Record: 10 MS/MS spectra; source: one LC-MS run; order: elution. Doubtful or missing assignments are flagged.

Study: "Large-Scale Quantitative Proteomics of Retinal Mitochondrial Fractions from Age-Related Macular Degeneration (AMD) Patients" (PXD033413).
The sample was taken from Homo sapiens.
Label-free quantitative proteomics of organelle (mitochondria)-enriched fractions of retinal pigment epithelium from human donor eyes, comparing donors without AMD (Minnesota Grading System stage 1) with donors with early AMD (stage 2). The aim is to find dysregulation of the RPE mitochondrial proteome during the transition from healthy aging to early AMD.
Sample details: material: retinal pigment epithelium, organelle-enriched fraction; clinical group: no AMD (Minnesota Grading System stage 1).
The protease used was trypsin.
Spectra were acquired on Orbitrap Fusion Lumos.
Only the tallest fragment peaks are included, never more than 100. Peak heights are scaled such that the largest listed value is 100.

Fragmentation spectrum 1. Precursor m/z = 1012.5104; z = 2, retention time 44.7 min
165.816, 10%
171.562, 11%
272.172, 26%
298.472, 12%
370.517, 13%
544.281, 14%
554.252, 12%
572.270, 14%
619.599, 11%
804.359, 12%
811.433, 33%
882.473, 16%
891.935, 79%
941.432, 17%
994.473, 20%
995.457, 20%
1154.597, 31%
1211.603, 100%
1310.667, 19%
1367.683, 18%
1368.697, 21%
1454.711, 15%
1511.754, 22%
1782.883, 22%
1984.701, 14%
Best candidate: AAVPSSGSGVGGGGTAGPGTGGLPR
Posterior probability: 0.90
Other contenders: n/a
Modifications: none; Chemical formula: C83H138N28O31; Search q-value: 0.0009; Peptide ends: one end was not made by the enzyme; Order not shown by the fragments: A1-V3, P4-S6, G12-T15, G17-L23, P24-R25
Labelled peaks:
m/z 272.17: y2
m/z 811.43: y9
m/z 882.47: y10
m/z 891.94: y22 2+
m/z 1154.60: y14
m/z 1211.60: y15
m/z 1310.67: y16
m/z 1367.68: y17
m/z 1368.70: y17 13C
m/z 1454.71: y18
m/z 1511.75: y19
m/z 1782.88: y22

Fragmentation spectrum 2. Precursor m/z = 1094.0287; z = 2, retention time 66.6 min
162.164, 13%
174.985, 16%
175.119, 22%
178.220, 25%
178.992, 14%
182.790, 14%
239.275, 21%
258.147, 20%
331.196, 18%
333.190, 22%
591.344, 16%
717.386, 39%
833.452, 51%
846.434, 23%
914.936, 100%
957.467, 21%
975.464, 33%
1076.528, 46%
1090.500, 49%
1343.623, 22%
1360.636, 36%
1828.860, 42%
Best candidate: SGLTPGSGGLGNVDEEPTSVTGR
Posterior probability: 0.90
Other contenders: n/a
Modifications: none; Chemical formula: C89H147N27O37; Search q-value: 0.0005; Peptide ends: one end was not made by the enzyme; Order not shown by the fragments: S1-L3, P5-L10, G11-V13, P17-V20, T21-G22
Labelled peaks:
m/z 175.12: y1
m/z 258.15: b3
m/z 333.19: y3
m/z 717.39: y7
m/z 846.43: y8
m/z 914.94: y19 2+
m/z 957.47: y9-H2O
m/z 975.46: y9
m/z 1090.50: y10
m/z 1343.62: y13-NH3
m/z 1360.64: y13
m/z 1828.86: y19

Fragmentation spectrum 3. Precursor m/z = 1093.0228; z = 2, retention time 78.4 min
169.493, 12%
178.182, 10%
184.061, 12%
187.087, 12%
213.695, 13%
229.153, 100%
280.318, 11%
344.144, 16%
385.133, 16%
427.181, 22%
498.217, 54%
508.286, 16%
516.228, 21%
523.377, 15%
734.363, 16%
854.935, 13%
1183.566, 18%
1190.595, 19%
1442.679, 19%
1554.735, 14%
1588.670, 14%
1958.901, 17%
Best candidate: DDLTAVQGTTPYTHSNPGTPI
Posterior probability: 0.90
Other contenders: n/a
Modifications: none; Chemical formula: C94H145N25O35; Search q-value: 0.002; Peptide ends: one end was not made by the enzyme; Order not shown by the fragments: D1-L3, T4-A5, V6-Q7, G8-T10, P11-T19, P20-I21
Labelled peaks:
m/z 229.15: y2
m/z 344.14: b3
m/z 427.18: b4-H2O
m/z 498.22: b5-H2O
m/z 516.23: b5
m/z 1183.57: y11
m/z 1442.68: y14

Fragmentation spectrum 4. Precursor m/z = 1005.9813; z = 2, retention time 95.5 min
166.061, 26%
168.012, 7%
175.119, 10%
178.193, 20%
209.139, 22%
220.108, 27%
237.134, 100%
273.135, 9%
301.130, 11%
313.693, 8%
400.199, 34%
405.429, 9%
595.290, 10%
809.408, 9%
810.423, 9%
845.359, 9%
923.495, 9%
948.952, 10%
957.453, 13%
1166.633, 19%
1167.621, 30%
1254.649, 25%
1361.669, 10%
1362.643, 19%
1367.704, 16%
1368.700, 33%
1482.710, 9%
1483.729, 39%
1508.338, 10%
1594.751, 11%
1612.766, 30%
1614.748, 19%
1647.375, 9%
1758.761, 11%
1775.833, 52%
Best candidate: VHYEN(+0.98)NSPFLTITSMTR
Posterior probability: 0.60
Other contenders: VHYENN(+0.98)SPFLTITSMTR, probability 0.10
Localization is not certain.
Labelled peaks, assuming the first:
m/z 175.12: y1
m/z 209.14: a2
m/z 237.13: b2
m/z 400.20: b3
m/z 595.29: y5
m/z 809.41: y7
m/z 845.36: b7
m/z 1166.63: y10
m/z 1367.70: y12
m/z 1482.71: y13
m/z 1594.75: y14-NH3

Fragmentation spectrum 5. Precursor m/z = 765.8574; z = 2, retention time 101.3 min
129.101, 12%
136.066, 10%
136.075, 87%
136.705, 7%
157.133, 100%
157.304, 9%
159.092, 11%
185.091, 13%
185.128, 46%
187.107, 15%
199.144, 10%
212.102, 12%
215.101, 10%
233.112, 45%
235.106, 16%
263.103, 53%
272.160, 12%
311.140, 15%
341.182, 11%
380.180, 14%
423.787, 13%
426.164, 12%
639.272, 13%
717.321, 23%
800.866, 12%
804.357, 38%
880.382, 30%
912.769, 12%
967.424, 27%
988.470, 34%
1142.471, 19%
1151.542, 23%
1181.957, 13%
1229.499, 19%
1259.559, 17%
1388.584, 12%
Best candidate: AISPDKDNFYFDV
Posterior probability: 0.99
Other contenders: n/a
Modifications: none; Chemical formula: C71H99N15O23; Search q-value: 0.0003; Peptide ends: one end was not made by the enzyme; Order not shown by the fragments: A1-I2, P4-D7, N8-F9, D12-V13
Labelled peaks:
m/z 136.08: Imm-Y
m/z 157.13: a2
m/z 185.09: int SP
m/z 185.13: b2
m/z 215.10: y2-H2O
m/z 233.11: y2
m/z 235.11: int FD-CO
m/z 263.10: int FD
m/z 272.16: b3
m/z 311.14: int FY
m/z 341.18: int PDK
m/z 380.18: y3
m/z 426.16: int YFD
m/z 717.32: int PDKDNF
m/z 804.36: y6
m/z 988.47: b9
m/z 1151.54: b10
m/z 1259.56: y10

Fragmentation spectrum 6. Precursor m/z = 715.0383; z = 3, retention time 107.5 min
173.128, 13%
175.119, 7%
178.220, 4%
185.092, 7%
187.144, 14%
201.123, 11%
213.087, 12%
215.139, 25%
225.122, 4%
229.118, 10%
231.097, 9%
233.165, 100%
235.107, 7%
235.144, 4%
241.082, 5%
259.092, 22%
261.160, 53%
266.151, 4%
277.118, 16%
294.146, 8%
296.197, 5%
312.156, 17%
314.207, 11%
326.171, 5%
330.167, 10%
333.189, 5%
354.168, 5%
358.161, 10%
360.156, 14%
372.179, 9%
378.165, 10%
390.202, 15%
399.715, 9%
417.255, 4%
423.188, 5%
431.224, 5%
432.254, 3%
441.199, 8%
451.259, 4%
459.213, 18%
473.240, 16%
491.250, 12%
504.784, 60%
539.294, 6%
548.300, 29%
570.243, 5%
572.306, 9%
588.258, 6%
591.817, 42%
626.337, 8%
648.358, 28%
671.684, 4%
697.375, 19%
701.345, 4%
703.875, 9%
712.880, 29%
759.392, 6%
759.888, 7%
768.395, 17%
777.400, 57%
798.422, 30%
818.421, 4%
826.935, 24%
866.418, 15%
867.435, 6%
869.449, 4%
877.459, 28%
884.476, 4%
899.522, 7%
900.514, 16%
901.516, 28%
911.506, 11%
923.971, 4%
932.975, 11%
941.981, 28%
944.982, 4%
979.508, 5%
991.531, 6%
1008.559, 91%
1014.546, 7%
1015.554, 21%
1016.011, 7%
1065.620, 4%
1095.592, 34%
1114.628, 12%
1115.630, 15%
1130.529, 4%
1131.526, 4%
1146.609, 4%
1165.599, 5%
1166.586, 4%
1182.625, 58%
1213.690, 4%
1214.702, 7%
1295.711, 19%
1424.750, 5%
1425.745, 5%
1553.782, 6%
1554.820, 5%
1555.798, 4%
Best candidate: LFETVEELSSPLTAH(+57.02)VTGR
Posterior probability: 0.90
Other contenders: n/a
Modifications: carbamidomethylation on H15; Chemical formula: C94H151N25O32; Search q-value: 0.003; Order not shown by the fragments: L1-F2, T17-G18
Labelled peaks:
m/z 173.13: int TV-CO
m/z 175.12: y1
m/z 185.09: int SP
m/z 187.14: int LT-CO
m/z 201.12: int TV
m/z 213.09: int ET-H2O
m/z 215.14: int LT
m/z 229.12: int VE
m/z 231.10: int ET
m/z 233.17: a2
m/z 241.08: int EE-H2O
m/z 259.09: int EE
m/z 261.16: b2
m/z 277.12: int FE
m/z 312.16: int ETV-H2O
m/z 330.17: int ETV
m/z 333.19: y3
m/z 354.17: int EEL-H2O
m/z 358.16: int VEE
m/z 360.16: int FET-H2O
m/z 372.18: int EEL
m/z 378.17: int FET
m/z 390.20: b3
m/z 399.72: y7 2+
m/z 432.25: y4
m/z 473.24: b4-H2O
m/z 491.25: b4
m/z 504.78: y9 2+
m/z 539.29: y10-H2O 2+
m/z 548.30: y10 2+
m/z 572.31: b5-H2O
m/z 591.82: y11 2+
m/z 626.34: y5
m/z 648.36: y12 2+
m/z 697.38: y6
m/z 701.35: b6-H2O
m/z 703.88: y13-H2O 2+
m/z 712.88: y13 2+
m/z 768.40: y14-H2O 2+
m/z 777.40: y14 2+
m/z 798.42: y7
m/z 818.42: y15-NH3 2+
m/z 826.94: y15 2+
m/z 877.46: y16 2+
m/z 911.51: y8
m/z 932.98: y17-H2O 2+
m/z 941.98: y17 2+
m/z 991.53: y9-NH3
m/z 1008.56: y9
m/z 1095.59: y10
m/z 1165.60: y11-NH3
m/z 1182.63: y11
m/z 1295.71: y12
m/z 1424.75: y13
m/z 1425.75: y13 13C
m/z 1553.78: y14

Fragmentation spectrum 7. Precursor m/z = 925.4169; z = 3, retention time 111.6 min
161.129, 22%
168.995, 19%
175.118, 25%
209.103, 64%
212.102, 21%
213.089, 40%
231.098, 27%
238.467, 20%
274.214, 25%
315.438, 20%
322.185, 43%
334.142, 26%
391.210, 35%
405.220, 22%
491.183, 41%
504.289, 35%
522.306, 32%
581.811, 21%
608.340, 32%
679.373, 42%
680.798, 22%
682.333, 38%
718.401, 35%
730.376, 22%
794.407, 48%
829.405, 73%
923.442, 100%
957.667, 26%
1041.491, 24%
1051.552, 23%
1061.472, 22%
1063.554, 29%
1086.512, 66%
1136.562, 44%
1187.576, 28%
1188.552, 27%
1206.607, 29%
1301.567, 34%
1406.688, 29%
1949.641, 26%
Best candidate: no reliable match

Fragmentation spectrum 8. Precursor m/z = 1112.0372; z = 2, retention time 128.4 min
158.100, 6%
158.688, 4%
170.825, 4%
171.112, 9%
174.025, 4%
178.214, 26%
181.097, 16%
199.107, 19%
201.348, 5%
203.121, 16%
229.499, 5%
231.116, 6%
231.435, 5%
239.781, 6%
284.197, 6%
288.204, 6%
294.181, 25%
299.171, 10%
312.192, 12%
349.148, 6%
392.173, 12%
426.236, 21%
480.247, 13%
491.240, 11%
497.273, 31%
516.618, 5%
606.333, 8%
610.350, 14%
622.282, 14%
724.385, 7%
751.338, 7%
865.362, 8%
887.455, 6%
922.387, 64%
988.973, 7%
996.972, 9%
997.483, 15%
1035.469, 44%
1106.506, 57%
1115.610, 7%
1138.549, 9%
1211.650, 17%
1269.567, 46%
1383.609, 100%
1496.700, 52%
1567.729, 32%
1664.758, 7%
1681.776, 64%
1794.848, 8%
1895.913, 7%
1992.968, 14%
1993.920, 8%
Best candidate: none found

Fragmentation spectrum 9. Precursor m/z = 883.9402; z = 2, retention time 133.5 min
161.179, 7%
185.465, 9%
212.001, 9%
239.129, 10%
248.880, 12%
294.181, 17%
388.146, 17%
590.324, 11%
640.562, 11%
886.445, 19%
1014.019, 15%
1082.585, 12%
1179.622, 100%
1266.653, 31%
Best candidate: TGNDLSPPVSFNLMFK
Posterior probability: 0.90
Other contenders: n/a
Modifications: none; Chemical formula: C80H123N19O24S; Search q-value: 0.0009; Peptide ends: one end was not made by the enzyme; Order not shown by the fragments: T1-D4, P7-V9, S10-M14, F15-K16
Labelled peaks:
m/z 294.18: y2
m/z 388.15: b4
m/z 886.45: y7
m/z 1179.62: y10
m/z 1266.65: y11

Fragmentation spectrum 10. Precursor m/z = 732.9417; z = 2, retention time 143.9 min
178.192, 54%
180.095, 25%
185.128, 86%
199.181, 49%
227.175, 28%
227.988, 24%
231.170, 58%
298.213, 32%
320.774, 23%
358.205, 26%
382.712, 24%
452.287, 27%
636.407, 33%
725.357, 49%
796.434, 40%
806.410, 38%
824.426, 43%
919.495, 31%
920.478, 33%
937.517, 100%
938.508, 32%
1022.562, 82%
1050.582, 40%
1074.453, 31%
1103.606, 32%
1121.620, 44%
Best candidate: IAIPGLAGAGNSVLLV
Posterior probability: 0.90
Other contenders: n/a
Modifications: none; Chemical formula: C67H117N17O19; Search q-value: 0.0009; Peptide ends: one end was not made by the enzyme; Order not shown by the fragments: I1-A2, P4-G5, L6-A7, G8-S12, L15-V16
Labelled peaks:
m/z 185.13: b2
m/z 231.17: y2
m/z 298.21: b3
m/z 452.29: b5
m/z 636.41: b7
m/z 1022.56: b12
m/z 1121.62: b13